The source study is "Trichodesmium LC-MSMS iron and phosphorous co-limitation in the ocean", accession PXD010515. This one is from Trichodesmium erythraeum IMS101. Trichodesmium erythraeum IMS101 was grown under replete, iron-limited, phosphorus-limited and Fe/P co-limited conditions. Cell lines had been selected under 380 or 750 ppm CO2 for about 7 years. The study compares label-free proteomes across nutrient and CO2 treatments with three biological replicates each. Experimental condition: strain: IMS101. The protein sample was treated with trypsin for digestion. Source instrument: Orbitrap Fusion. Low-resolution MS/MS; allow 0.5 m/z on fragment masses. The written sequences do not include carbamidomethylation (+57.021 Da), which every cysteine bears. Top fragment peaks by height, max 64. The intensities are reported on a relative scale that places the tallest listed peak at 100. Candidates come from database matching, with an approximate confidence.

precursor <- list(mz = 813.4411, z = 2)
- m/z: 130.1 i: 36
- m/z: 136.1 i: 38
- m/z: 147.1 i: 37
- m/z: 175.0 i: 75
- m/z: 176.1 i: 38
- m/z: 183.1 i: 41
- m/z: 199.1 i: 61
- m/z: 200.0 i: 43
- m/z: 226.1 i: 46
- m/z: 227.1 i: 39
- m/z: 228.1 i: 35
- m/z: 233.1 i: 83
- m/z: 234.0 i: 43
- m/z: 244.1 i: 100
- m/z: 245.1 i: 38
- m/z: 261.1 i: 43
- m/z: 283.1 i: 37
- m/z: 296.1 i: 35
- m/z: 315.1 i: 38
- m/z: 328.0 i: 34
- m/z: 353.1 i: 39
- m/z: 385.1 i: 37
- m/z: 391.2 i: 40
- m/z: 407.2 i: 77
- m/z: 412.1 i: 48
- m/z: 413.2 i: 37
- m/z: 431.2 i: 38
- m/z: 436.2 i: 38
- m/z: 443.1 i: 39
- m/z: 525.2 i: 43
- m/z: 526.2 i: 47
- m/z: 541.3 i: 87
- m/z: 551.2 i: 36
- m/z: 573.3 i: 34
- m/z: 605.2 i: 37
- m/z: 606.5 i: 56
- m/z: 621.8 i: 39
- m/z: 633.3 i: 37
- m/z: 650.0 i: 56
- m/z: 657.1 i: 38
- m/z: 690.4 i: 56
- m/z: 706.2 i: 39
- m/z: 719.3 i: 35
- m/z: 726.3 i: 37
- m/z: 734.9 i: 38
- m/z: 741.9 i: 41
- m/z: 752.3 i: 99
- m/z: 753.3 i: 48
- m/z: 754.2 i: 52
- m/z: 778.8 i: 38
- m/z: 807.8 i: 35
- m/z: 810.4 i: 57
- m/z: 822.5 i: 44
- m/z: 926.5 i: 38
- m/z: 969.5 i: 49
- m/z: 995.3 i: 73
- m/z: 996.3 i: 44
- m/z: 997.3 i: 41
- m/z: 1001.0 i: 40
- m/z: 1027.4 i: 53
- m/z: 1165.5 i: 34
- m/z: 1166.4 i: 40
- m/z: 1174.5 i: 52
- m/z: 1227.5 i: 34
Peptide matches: {"NSVEQVEEGLLLAPK": 0.90}
Molecular formula: C71H120N18O25
Precursor mass error: +0.3 ppm
Cleavages seen: 5 of 14
Organism: Trichodesmium erythraeum
Precursor neutral mass: 1624.868 Da
Ion assignments: 147.1 = y1 | 244.1 = y2 | 315.1 = y3 | 541.3 = y5 | 969.5 = y9 | 657.1 = b6 | 226.1 = y2-H2O | 283.1 = b3-H2O | 412.1 = b4-H2O